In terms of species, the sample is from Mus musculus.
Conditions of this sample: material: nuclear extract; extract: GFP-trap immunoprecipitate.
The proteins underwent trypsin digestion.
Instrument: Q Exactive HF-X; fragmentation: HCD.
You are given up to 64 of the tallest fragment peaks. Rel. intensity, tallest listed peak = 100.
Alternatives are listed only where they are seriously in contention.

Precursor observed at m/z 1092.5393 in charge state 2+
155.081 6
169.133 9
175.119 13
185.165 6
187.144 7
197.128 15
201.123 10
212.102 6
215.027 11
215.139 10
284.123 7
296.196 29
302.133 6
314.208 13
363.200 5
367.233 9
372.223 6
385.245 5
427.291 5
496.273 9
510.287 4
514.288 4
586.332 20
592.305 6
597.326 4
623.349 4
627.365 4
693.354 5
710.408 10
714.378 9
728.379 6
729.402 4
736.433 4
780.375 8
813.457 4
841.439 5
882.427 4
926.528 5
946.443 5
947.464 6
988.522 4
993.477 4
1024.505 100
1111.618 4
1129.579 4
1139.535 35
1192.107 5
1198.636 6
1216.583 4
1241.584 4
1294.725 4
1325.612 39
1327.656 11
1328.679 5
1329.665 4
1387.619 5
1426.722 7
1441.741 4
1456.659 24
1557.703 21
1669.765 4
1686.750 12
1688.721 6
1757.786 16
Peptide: LTVIAETMWDPFSTTQTSR - 99%
PTMs: none
Molecular formula: C96H150N24O32S
Precursor error: +3.3 ppm
Intensity explained: 63%
Source protein: PAX3- and PAX7-binding protein 1 (Paxbp1, P58501)
Location: 690-708
Species: Mus musculus
Residues whose order the peaks leave open: L1-T2, P11-S13, T15-Q16, T17-S18
Fragment ions: {"y1": 175.119, "a2": 187.144, "b2-H2O": 197.128, "int. TV": 201.123, "b2": 215.139, "int. AET-H2O": 284.123, "b3-H2O": 296.196, "int. AET": 302.133, "b3": 314.208, "y3": 363.200, "int. TVIA": 385.245, "b4": 427.291, "y5": 592.305, "b6": 627.365, "y6": 693.354, "b7-H2O": 710.408, "b8-H2O": 841.439, "y9": 1024.505, "y10": 1139.535, "y11": 1325.612, "y12": 1456.659, "y13": 1557.703, "y14": 1686.750, "y15": 1757.786}